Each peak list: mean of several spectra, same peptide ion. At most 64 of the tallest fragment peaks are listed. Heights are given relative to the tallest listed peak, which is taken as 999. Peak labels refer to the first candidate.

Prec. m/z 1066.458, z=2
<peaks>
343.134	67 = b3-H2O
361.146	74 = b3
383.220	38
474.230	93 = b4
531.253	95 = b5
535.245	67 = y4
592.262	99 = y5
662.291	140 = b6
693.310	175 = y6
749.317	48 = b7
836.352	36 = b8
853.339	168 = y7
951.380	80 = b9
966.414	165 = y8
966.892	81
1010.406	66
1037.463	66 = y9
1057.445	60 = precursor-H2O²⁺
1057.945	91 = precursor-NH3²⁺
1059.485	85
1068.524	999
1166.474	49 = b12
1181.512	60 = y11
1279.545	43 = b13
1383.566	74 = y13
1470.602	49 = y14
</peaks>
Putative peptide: ISC(cam)LGMSSDGSALC(cam)TGSWDK
Probability: 0.99
Protein match: Guanine nucleotide-binding protein subunit beta (GB1, P49178) | Location: 347-366 | Stretches of unproven order: I1-C3, G10-S11, S17-K20

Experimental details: The sample under study is from Zea mays. Tandem mass spectra were obtained by CID.